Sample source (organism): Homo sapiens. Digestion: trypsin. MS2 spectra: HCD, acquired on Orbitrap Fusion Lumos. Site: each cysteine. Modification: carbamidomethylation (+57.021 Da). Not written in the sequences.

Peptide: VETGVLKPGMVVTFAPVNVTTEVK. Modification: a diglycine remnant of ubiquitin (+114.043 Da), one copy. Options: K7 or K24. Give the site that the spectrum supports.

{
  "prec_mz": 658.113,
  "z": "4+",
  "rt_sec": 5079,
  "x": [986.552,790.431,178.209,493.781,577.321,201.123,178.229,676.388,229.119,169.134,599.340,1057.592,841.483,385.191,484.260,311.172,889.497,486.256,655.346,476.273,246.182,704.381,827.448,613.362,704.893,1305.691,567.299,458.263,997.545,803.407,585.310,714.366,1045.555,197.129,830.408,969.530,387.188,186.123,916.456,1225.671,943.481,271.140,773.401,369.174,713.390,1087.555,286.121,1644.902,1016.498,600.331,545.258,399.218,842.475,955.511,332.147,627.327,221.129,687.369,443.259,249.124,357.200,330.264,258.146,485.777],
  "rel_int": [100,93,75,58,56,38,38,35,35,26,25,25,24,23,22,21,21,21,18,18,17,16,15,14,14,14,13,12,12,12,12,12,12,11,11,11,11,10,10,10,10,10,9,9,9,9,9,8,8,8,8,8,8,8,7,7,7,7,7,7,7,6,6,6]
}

K7 is the site: VETGVLK(+114.04)PGMVVTFAPVNVTTEVK. The signal assigned to y9++ at 493.781, y6 at 676.388 and y9 at 986.552 is compatible with K7 and not with K24.

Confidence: very strong, 99%
Annotation: 169.134 = int. PV-CO, 197.129 = int. PV, 201.123 = a2, 221.129 = int. TF-CO, 229.119 = b2, 246.182 = y2, 249.124 = int. TF, 258.146 = int. TGV, 286.121 = int. PGM, 311.172 = int. PVN, 332.147 = int. TTE, 369.174 = b4-H2O, 385.191 = int. PGMV, 387.188 = b4, 458.263 = y4-H2O, 476.273 = y4, 484.260 = int. PGMVV, 486.256 = b5, 493.781 = y9++, 577.321 = y5, 585.310 = int. PGMVVT, 599.340 = b6, 676.388 = y6, 704.381 = b13-H2O++, 713.390 = b13++, 773.401 = y7-NH3, 790.431 = y7, 841.483 = b7, 889.497 = y8, 969.530 = y9-NH3, 986.552 = y9, 1057.592 = y10, 1225.671 = b11